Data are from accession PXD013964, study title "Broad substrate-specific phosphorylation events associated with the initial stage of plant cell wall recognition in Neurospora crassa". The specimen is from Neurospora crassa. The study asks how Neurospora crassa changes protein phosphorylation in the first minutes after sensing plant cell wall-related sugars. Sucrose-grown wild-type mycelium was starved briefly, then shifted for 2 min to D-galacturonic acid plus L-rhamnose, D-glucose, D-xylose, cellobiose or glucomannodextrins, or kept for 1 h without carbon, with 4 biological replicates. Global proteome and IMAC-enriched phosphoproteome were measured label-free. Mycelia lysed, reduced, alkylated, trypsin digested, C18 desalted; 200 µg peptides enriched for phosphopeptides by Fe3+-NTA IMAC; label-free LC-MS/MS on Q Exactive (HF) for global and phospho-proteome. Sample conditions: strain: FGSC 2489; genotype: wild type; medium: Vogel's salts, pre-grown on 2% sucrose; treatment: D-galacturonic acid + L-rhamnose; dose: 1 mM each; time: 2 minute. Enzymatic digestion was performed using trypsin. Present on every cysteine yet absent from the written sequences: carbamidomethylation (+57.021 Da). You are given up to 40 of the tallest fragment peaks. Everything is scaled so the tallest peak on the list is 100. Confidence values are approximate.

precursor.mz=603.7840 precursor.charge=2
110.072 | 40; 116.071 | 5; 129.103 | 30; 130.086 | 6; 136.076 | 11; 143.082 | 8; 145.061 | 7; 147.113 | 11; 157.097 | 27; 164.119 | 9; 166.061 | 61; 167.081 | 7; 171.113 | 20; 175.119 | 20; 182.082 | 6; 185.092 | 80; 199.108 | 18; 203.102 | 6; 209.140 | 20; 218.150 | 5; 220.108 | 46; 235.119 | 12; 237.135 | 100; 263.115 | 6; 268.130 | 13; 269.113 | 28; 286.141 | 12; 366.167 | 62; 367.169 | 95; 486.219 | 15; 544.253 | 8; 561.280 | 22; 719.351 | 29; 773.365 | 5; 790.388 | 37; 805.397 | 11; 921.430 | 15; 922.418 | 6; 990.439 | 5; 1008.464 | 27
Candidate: TPSMAGTPASMR
Confidence: 99%
Chemical formula: C48H83N15O17S2
Monoisotopic mass: 1205.5533 Da
Precursor mass error: +0.1 ppm
Share of listed intensity explained: 24%
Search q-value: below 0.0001
Source protein: NPCC-domain-containing protein (NCU06674, Q1K6Y6)
Position in protein: 151-162
Taxon: Neurospora crassa
Order not fixed by the main ion series: T1-P2, G6-T7, P8-M11
Marked peaks: 790.388 y8, 719.351 y7, 1008.464 y10, 561.280 y5, 171.113 a2, 175.119 y1, 199.108 b2, 921.430 y9, 268.130 b3-H2O, 286.141 b3, 544.253 y5-NH3, 773.365 y8-NH3